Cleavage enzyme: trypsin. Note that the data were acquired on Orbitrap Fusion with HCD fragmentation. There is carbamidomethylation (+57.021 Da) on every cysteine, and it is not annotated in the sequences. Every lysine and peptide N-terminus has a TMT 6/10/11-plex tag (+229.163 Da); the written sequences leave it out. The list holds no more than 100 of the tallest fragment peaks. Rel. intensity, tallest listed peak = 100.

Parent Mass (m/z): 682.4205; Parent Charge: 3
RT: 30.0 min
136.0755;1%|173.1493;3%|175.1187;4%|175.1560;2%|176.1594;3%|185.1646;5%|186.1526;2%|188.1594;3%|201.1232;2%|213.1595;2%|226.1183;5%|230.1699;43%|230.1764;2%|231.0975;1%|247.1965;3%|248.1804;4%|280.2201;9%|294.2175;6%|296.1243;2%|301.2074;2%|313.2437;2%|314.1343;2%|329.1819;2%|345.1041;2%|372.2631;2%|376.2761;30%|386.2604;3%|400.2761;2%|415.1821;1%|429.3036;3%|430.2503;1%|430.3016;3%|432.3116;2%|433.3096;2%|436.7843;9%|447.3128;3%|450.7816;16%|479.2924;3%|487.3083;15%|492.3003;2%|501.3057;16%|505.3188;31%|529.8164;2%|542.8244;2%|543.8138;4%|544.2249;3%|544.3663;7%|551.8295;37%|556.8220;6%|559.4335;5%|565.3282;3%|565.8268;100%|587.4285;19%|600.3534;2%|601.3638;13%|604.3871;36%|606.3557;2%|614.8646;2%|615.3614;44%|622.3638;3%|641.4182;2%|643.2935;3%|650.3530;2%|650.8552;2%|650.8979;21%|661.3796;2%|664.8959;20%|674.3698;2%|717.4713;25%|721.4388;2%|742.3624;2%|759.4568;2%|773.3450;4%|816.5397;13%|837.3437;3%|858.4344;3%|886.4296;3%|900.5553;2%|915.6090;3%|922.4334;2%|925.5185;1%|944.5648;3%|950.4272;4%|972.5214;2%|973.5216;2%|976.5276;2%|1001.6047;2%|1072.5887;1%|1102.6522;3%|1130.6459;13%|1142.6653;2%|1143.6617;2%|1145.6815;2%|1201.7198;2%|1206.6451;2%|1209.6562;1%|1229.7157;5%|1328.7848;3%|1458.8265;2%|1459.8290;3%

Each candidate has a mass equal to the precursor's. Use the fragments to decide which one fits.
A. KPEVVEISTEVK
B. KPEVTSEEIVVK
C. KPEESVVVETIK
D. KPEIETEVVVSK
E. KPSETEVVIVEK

Choice E (KPSETEVVIVEK). b and y ion matches: 6 for A, 7 for B, 4 for C, 4 for D and 21 for E.

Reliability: 99%
Assigned peaks: 565.8268 [b6 2+]; 615.3614 [b7 2+]; 230.1699 [tag ion]; 604.3871 [y3]; 505.3188 [y2]; 376.2761 [y1]; 717.4713 [y4]; 664.8959 [b8 2+]; 587.4285 [b1]; 450.7816 [b4 2+]; 501.3057 [b5 2+]; 487.3083 [y2-H2O]; 816.5397 [y5]; 1130.6459 [b6]; 294.2175 [b1 2+]; 556.8220 [b6-H2O 2+]; 1229.7157 [b7]; 185.1646 [int(VI-CO)]; 559.4335 [a1]; 544.2249 [int(PSETE)]; 915.6090 [y6]; 1102.6522 [a6]; 1459.8290 [y11 M+1]; 386.2604 [b3 2+]; 1328.7848 [b8]; 643.2935 [int(PSETEV)]; 900.5553 [b4]; 606.3557 [b7-H2O 2+]; 721.4388 [b9 2+]; 492.3003 [b5-H2O 2+]; 1201.7198 [a7]; 213.1595 [int(VI)]; 1458.8265 [y11]; 1001.6047 [b5]; 296.1243 [int(PSE-H2O)]; 314.1343 [int(PSE)]; 231.0975 [int(ET)]; 415.1821 [int(PSET)]